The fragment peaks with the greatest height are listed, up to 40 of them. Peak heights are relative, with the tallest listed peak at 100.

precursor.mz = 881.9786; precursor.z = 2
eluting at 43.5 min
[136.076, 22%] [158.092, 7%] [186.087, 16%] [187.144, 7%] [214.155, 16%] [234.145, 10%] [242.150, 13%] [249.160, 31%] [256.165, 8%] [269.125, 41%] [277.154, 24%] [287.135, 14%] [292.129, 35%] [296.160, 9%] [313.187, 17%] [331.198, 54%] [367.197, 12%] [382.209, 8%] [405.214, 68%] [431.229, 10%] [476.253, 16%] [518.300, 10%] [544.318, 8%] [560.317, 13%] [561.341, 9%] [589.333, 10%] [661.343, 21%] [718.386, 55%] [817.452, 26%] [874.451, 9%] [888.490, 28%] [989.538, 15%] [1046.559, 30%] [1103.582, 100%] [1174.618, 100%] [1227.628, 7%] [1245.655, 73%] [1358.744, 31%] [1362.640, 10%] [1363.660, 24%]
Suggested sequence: LYQLAAGGTAVGTGLNTR (confidence 0.99)
Modifications: none
Monoisotopic mass: 1761.9373 Da
Explained intensity: 77%
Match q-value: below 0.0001
Peak assignments: 560.32 is y5; 718.39 is y7; 817.45 is y8; 888.49 is y9; 989.54 is y10; 1046.56 is y11; 1103.58 is y12; 1174.62 is y13; 1245.66 is y14; 1358.74 is y15; 277.15 is b2; 405.21 is b3; 518.30 is b4; 589.33 is b5; 158.09 is y1-NH3; 249.16 is a2; 561.34 is a5; 186.09 is AGG internal; 214.16 is QL-CO internal; 242.15 is QL internal; 256.17 is LAA internal; 287.14 is AGGT internal; 292.13 is YQ internal; 313.19 is QLA internal; 476.25 is YQLA internal; 136.08 is imm Y

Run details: The sample was digested using trypsin. How were the ions fragmented? By HCD.